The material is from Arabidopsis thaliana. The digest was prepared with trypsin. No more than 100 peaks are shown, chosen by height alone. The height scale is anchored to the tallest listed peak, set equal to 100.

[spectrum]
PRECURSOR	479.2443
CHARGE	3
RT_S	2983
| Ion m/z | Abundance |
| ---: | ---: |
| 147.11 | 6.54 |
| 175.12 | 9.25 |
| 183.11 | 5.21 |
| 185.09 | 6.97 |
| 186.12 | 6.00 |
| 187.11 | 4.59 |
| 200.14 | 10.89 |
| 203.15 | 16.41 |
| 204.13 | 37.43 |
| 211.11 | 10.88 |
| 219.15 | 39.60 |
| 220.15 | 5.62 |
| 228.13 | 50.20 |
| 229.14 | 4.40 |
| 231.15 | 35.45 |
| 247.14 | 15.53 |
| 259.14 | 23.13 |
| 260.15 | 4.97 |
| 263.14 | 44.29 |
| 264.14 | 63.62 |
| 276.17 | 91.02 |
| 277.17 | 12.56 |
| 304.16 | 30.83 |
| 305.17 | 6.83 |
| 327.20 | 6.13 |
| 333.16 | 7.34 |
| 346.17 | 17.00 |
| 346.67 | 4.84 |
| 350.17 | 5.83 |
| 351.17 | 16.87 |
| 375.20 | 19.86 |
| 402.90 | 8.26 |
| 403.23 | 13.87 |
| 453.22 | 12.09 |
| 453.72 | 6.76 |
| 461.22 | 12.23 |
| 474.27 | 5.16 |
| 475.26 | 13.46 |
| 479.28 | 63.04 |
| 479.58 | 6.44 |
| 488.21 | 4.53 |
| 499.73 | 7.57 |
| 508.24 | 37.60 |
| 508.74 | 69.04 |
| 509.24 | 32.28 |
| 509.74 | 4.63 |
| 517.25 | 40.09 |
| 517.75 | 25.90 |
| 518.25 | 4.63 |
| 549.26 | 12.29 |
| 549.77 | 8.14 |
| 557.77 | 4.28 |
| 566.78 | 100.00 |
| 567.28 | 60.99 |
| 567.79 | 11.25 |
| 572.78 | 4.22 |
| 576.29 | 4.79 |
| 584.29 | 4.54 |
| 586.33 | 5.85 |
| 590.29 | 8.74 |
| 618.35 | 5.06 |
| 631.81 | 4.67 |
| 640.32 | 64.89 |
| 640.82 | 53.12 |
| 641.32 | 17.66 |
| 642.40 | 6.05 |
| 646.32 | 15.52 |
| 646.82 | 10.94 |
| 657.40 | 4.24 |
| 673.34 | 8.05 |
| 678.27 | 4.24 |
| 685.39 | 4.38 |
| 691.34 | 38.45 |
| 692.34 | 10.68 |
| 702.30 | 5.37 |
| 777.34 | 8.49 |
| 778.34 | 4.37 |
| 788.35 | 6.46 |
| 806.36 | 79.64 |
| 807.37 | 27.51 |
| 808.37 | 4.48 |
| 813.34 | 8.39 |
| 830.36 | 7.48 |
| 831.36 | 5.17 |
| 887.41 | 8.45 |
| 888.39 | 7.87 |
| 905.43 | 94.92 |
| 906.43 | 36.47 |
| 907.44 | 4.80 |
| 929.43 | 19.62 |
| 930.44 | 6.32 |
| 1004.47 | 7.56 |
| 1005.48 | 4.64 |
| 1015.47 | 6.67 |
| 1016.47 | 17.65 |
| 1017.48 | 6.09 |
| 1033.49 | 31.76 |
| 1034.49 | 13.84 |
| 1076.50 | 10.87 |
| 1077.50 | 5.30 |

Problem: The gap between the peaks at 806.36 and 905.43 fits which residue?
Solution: The observed gap, 99.07, agrees with the residue mass of valine (V), 99.07.

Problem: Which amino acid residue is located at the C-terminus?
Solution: K, lysine.

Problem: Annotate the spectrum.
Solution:
m/z 147.11: y1 +K
m/z 204.13: y2 +G
m/z 475.26: y4 +RD
m/z 590.29: y5 +D
m/z 691.34: y6 +T
m/z 346.17: y6 2+
m/z 806.36: y7 +D
m/z 905.43: y8 +V
m/z 453.22: y8 2+
m/z 1033.49: y9 +Q
m/z 517.25: y9 2+
m/z 566.78: y10 2+ +V
m/z 640.32: y11 2+ +F
m/z 304.16: b2 +[Carbamidomethyl]-VF
m/z 403.23: b3 +V
m/z 186.12: y2-H2O
m/z 187.11: y2-NH3
m/z 788.35: y7-H2O
m/z 887.41: y8-H2O
m/z 1016.47: y9-NH3
m/z 508.24: y9-H2O 2+
m/z 508.74: y9-NH3 2+
m/z 557.77: y10-H2O 2+
m/z 276.17: a2
m/z 200.14: int(VQ-CO)
m/z 219.15: int(FV-CO)
m/z 228.13: int(VQ)
m/z 247.14: int(FV)
m/z 327.20: int(VQV)
m/z 375.20: int(FVQ)
m/z 474.27: int(FVQV)
m/z 488.21: int(DTDR)
m/z 220.15: int(FV-CO) 13C
m/z 229.14: int(VQ) 13C
m/z 277.17: a2 13C
m/z 305.17: b2 13C
m/z 346.67: y6 2+ 13C
m/z 453.72: y8 2+ 13C
m/z 509.24: y9-NH3 2+ 13C
m/z 509.74: y9-NH3 2+ 13C2
m/z 517.75: y9 2+ 13C
m/z 518.25: y9 2+ 13C2
m/z 567.28: y10 2+ 13C
m/z 567.79: y10 2+ 13C2
m/z 640.82: y11 2+ 13C
m/z 641.32: y11 2+ 13C2
m/z 692.34: y6 13C
m/z 807.37: y7 13C
m/z 808.37: y7 13C2
m/z 906.43: y8 13C
m/z 1017.48: y9-NH3 13C
m/z 1034.49: y9 13C

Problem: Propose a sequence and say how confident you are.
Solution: [Carbamidomethyl]-VFVQVDTDRDGK (strong, 90%)

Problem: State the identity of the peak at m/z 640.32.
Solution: The ion y11 2+ gives the peak at m/z 640.32; it corresponds to the last 11 residues (FVQVDTDRDGK), charge 2+.

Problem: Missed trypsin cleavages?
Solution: 1, C-terminal to R9.